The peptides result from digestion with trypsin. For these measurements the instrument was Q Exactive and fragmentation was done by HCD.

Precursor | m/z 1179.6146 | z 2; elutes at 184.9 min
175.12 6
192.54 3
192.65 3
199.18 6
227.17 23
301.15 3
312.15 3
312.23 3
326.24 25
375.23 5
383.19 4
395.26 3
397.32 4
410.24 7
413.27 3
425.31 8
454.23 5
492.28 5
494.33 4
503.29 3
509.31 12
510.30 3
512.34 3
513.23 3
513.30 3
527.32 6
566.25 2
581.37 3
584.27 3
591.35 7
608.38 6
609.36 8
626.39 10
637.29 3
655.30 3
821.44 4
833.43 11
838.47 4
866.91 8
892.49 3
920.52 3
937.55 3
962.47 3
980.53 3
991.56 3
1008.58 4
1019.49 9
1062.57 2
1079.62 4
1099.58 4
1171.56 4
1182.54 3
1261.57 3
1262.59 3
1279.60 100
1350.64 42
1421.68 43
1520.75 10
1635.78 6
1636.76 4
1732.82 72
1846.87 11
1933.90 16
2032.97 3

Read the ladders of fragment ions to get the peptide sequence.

The 2+ precursor ion, m/z 1179.6146, has neutral mass 2357.215 Da.

y series, C-terminal end first, starting from the mass of water plus a proton (19.018):
y1 175.12: +156.10 = R
y3 375.23: +200.11 = perhaps L/I + S, or T + V (order unknown)
y4 503.29: +128.06 = Q
y ion 833.43: +330.14 = unidentified residues
y ion 962.47: +129.04 = E
y ion 1019.49: +57.02 = G
y ion 1279.60: +260.11 = perhaps L/I + M(+15.99), or P + Y (order unknown)
y ion 1350.64: +71.04 = A
y ion 1421.68: +71.04 = A
y ion 1520.75: +99.07 = V
y ion 1635.78: +115.03 = D
y ion 1732.82: +97.04 = P
y ion 1846.87: +114.05 = N
y ion 1933.90: +87.03 = S
y ion 2032.97: +99.07 = V
Taking the last y ion from MH+ leaves 325.25 = unidentified residues

b series from the N-terminal end, starting value H+ (1.007):
b2 227.17: +226.16 = possibly L/I + L/I
b3 326.24: +99.07 = V
b4 425.31: +99.07 = V
b5 512.34: +87.03 = S
b6 626.39: +114.05 = N
b8 838.47: +212.08 = perhaps D + P (order unknown)

From these steps alone: (226.16 Da)VVSNPDVAA(260.11 Da)GE(330.14 Da)Q(200.11 Da)R.

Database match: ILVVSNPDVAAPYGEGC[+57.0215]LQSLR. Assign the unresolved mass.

226.16 = IL (calculated 226.168)
260.11 = PY (calculated 260.116)
330.14 = GC[+57.0215]L (calculated 330.136)
200.11 = SL (calculated 200.116)
Its calculated mass is 2357.205 Da, and the precursor gives 2357.215.

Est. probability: 0.99
Labelled peaks: 175.12 is y1, 199.18 is a2, 227.17 is b2, 301.15 is internal VSN, 312.15 is internal PDV, 312.23 is internal LVV, 326.24 is b3, 375.23 is y3, 383.19 is internal PDVA, 397.32 is a4, 425.31 is b4, 454.23 is internal PDVAA, 494.33 is b5-H2O, 503.29 is y4, 512.34 is b5, 608.38 is b6-H2O, 609.36 is b6-NH3, 626.39 is b6, 821.44 is b8-NH3, 833.43 is y7, 838.47 is b8, 866.91 is y16^2, 962.47 is y8, 1019.49 is y9, 1062.57 is b11-NH3, 1279.60 is y11, 1350.64 is y12, 1421.68 is y13, 1520.75 is y14, 1635.78 is y15, 1732.82 is y16, 1846.87 is y17, 1933.90 is y18, 2032.97 is y19